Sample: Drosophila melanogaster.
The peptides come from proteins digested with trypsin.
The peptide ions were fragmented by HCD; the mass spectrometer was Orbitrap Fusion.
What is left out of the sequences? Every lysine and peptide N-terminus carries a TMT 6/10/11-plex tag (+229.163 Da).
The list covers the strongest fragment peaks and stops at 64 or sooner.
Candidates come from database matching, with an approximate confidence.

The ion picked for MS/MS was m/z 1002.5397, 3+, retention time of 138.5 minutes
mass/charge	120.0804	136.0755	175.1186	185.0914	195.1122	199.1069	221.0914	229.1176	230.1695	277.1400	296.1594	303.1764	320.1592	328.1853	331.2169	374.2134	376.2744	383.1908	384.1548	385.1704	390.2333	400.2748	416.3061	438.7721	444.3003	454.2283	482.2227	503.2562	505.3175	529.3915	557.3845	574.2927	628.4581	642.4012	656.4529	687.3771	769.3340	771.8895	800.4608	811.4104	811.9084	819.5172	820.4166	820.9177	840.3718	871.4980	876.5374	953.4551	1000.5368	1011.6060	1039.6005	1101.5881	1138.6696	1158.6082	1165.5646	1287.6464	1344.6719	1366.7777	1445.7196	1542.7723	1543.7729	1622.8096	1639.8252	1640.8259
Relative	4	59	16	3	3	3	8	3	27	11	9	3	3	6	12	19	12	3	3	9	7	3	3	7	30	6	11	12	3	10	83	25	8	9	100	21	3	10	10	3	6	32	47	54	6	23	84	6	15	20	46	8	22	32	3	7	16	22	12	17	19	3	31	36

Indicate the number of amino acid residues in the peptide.
Residues: 26.

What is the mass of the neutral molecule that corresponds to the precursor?
The neutral mass is 3004.597 Da, from (m/z − 1.00728) × 3.

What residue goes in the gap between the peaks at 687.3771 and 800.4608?
The match is leucine or isoleucine (L/I): gap 113.0837, residue mass 113.0841.

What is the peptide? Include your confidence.
#1 TLLVYGYVLDPPTGEGTEALLAEAQR - 99%

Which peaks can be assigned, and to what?
136.0755 (immonium Y), 175.1186 (y(1)), 195.1122 (internal PP), 199.1069 (internal PT), 221.0914 (internal YG), 229.1176 (internal LD), 230.1695 (cleaved tag), 296.1594 (internal PPT), 303.1764 (y(2)), 320.1592 (internal VYG), 328.1853 (internal VLD), 331.2169 (b(1)), 374.2134 (y(3)), 384.1548 (internal YGY), 385.1704 (internal PTGE), 416.3061 (a(2)), 444.3003 (b(2)), 482.2227 (internal PPTGE), 503.2562 (y(4)), 529.3915 (a(3)), 557.3845 (b(3)), 574.2927 (y(5)), 628.4581 (a(4)), 656.4529 (b(4)), 687.3771 (y(6)), 771.8895 (y(15)^2+), 800.4608 (y(7)), 811.4104 (y(16)-H2O^2+), 811.9084 (y(16)-NH3^2+), 819.5172 (b(5)), 820.4166 (y(16)^2+), 820.9177 (y(16)^2+ M+1), 871.4980 (y(8)), 876.5374 (b(6)), 1000.5368 (y(9)), 1011.6060 (a(7)), 1039.6005 (b(7)), 1101.5881 (y(10)), 1138.6696 (b(8)), 1158.6082 (y(11)), 1287.6464 (y(12)), 1344.6719 (y(13)), 1366.7777 (b(10)), 1445.7196 (y(14)), 1542.7723 (y(15)), 1543.7729 (y(15) M+1), 1622.8096 (y(16)-NH3), 1639.8252 (y(16)), 1640.8259 (y(16) M+1)

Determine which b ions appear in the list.
b1, b2, b3, b4, b5, b6, b7, b8 and b10.